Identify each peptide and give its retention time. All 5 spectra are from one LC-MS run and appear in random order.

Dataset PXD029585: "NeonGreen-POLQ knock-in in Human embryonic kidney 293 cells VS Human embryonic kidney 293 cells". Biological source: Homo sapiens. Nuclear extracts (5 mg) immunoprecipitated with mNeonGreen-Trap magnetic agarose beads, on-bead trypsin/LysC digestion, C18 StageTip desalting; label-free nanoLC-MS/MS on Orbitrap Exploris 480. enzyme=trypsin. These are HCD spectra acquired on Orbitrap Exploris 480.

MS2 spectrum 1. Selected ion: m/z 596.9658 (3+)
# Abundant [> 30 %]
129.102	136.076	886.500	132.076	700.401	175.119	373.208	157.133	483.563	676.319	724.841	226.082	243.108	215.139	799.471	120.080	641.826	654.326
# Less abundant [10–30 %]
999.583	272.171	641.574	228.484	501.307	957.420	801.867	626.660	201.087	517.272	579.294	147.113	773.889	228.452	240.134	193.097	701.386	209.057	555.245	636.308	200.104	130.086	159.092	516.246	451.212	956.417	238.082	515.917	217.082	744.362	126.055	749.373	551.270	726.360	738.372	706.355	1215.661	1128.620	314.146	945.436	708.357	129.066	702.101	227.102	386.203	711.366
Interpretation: NQAEMSELSVAQKPEK
Probability correct: 99%
Annotation: 129.102 y(1)-H2O; 130.086 y(1)-NH3; 147.113 y(1); 226.082 b(2)-NH3; 243.108 b(2); 314.146 b(3); 373.208 y(3); 386.203 internal SVAQ; 501.307 y(4); 700.401 y(6); 738.372 y(13)^2; 773.889 y(14)^2; 799.471 y(7); 886.500 y(8); 999.583 y(9); 1128.620 y(10); 1215.661 y(11)
Elution time: 37.0 minutes

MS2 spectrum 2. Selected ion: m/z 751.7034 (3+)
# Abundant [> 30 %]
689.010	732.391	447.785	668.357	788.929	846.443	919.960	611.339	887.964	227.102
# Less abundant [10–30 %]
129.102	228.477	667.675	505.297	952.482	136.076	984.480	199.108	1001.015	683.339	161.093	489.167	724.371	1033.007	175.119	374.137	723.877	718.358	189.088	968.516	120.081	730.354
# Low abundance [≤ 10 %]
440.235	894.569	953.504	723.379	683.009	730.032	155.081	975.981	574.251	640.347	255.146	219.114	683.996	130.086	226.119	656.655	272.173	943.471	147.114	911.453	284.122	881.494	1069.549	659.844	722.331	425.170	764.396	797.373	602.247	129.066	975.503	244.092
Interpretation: TSPEM[Oxidation]DIQNPDDGARKPIPR
Probability correct: 99%
Annotation: 129.066 internal GA; 161.093 a(2); 175.119 y(1); 189.088 b(2); 199.108 internal PE-CO; 227.102 internal PE; 244.092 internal DGA; 255.146 y(2)-NH3; 272.173 y(2); 374.137 internal PEM[Oxidation]; 447.785 y(8)^2; 489.167 internal PEM[Oxidation]D; 505.297 y(9)^2; 602.247 internal PEM[Oxidation]DI; 611.339 y(11)^2; 656.655 y(17)^3; 659.844 y(12)-NH3^2; 668.357 y(12)^2; 689.010 y(18)^3; 723.379 y(13)-H2O^2; 723.877 y(13)-NH3^2; 732.391 y(13)^2; 788.929 y(14)^2; 846.443 y(15)^2; 887.964 y(16)-CH4SO^2; 894.569 y(8); 911.453 y(16)-NH3^2; 919.960 y(16)^2; 952.482 y(17)-CH4SO^2; 975.981 y(17)-NH3^2; 984.480 y(17)^2; 1001.015 y(18)-CH4SO^2; 1033.007 y(18)^2
Elution time: 33.7 minutes

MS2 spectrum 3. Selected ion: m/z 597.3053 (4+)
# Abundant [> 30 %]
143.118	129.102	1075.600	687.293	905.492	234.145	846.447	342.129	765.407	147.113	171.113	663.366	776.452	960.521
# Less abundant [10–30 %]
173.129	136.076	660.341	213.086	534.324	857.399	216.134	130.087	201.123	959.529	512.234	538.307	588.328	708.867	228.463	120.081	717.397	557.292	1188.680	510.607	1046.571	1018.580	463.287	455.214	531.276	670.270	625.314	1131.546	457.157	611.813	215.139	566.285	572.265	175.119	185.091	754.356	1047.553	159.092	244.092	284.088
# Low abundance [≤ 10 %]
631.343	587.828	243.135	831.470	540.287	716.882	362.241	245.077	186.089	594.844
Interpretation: AVKEEGQDPDEIGIELEATSKK
Probability correct: 99%
Annotation: 129.102 y(1)-H2O; 130.087 y(1)-NH3; 143.118 a(2); 147.113 y(1); 171.113 b(2); 185.091 internal DP-CO; 186.089 internal GQ; 213.086 internal DP; 215.139 internal EI-CO; 216.134 internal SK; 243.135 internal EI; 244.092 internal QD; 245.077 internal DE; 342.129 internal PDE; 362.241 y(3); 455.214 internal PDEI; 457.157 internal DPDE; 463.287 y(4); 510.607 y(14)^3; 512.234 internal PDEIG; 534.324 y(5); 538.307 y(10)^2; 557.292 b(5); 594.844 y(11)^2; 663.366 y(6); 716.882 y(13)^2; 765.407 y(14)^2; 776.452 y(7); 857.399 b(8); 905.492 y(8); 1018.580 y(9); 1075.600 y(10); 1188.680 y(11)
Elution time: 48.0 minutes

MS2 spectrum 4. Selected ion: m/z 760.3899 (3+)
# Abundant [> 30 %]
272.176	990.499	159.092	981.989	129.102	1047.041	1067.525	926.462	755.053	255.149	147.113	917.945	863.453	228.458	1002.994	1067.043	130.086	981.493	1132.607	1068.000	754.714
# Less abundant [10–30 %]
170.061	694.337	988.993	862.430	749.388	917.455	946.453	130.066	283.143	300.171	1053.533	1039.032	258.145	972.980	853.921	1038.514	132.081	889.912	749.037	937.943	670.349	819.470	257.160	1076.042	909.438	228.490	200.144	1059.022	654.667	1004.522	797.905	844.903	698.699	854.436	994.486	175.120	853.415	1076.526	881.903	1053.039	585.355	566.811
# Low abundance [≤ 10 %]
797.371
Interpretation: WLQQEEEERRHQELLQK
Probability correct: 99%
Annotation: 129.102 y(1)-H2O; 130.086 y(1)-NH3; 147.113 y(1); 159.092 imm W; 257.160 y(2)-H2O; 258.145 y(2)-NH3; 272.176 a(2); 300.171 b(2); 754.714 parent-NH3^3; 755.053 parent-NH3^3 isotope; 797.905 y(12)^2; 853.921 y(13)-NH3^2; 862.430 y(13)^2; 889.912 b(13)^2; 917.455 y(14)-H2O^2; 917.945 y(14)-NH3^2; 926.462 y(14)^2; 937.943 b(14)-NH3^2; 946.453 b(14)^2; 981.493 y(15)-H2O^2; 981.989 y(15)-NH3^2; 990.499 y(15)^2; 994.486 b(15)-NH3^2; 1002.994 b(15)^2; 1038.514 y(16)-NH3^2; 1047.041 y(16)^2; 1067.043 b(16)^2
Elution time: 36.0 minutes

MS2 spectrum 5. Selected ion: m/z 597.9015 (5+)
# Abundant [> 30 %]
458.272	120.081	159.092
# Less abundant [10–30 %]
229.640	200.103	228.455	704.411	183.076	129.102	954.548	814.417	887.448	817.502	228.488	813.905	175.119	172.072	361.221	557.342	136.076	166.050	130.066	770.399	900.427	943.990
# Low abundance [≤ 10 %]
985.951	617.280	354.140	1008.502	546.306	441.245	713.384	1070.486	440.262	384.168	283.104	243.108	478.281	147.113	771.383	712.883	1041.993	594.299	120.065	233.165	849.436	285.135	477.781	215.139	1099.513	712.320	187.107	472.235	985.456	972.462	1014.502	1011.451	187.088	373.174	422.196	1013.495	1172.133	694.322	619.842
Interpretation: AQGNAWVDKEIFSDWFHHIFVPSVR
Probability correct: 99%
Annotation: 120.081 imm F; 159.092 imm W; 172.072 internal GN; 175.119 y(1); 183.076 b(2)-NH3; 187.107 internal SV; 200.103 b(2); 229.640 y(4)^2; 243.108 internal GNA; 285.135 internal FH; 354.140 b(4)-NH3; 361.221 y(3); 373.174 internal DKE; 422.196 internal FHH; 440.262 y(4)-H2O; 441.245 y(4)-NH3; 458.272 y(4); 477.781 y(8)^2; 478.281 y(8)^2 isotope; 546.306 y(9)^2; 557.342 y(5); 594.299 parent-H2O^5; 619.842 y(10)^2; 704.411 y(6); 712.883 y(11)^2; 713.384 y(11)^2 isotope; 770.399 y(12)^2; 813.905 y(13)^2; 817.502 y(7); 887.448 y(14)^2; 943.990 y(15)^2; 954.548 y(8); 1008.502 y(16)^2; 1099.513 b(10)
Elution time: 88.5 minutes